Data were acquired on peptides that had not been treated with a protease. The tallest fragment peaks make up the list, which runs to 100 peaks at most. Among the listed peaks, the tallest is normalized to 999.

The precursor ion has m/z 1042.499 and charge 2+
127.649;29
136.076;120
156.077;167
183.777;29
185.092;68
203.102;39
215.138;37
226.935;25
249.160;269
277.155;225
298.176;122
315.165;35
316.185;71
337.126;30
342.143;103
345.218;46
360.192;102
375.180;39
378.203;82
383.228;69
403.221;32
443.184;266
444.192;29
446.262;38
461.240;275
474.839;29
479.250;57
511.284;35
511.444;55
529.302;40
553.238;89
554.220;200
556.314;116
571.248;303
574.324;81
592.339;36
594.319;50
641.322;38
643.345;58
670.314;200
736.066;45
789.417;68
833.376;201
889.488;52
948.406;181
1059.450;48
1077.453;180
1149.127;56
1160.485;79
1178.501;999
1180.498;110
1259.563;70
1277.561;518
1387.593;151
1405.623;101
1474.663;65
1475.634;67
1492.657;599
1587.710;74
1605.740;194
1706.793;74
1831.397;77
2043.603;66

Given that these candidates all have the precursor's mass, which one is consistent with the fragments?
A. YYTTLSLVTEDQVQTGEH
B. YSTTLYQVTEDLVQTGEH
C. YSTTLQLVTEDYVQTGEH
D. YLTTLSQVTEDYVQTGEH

Choice D (YLTTLSQVTEDYVQTGEH). For the b and y ions, the match counts are 5 for A, 5 for B, 10 for C and 18 for D.

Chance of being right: 99%
Marked peaks:
y10+: 1178.501
y13+: 1492.657
y11+: 1277.561
y5+: 571.248
b4-H2O+: 461.240
a2+: 249.160
y4+: 443.184
b2+: 277.155
y7+: 833.376
y5-NH3+: 554.220
y6+: 670.314
y14+: 1605.740
y8+: 948.406
y9+: 1077.453
y1+: 156.077
y12-H2O+: 1387.593
internal-LTT-H2O: 298.176
Imm-Y: 136.076
y3+: 342.143
b3-H2O+: 360.192
y12+: 1405.623
y5-H2O+: 553.238
b3+: 378.203
b5-H2O+: 574.324
y10-H2O+: 1160.485
y15+: 1706.793
y14-H2O+: 1587.710
internal-LTT: 316.185
y11-H2O+: 1259.563
b7-H2O+: 789.417
internal-TT-H2O: 185.092
y13-NH3+: 1475.634
y13-H2O+: 1474.663
b4+: 479.250
y9-H2O+: 1059.450
internal-TT: 203.102
internal-LT: 215.138
b5+: 592.339
internal-SQV: 315.165
internal-TTLS: 403.221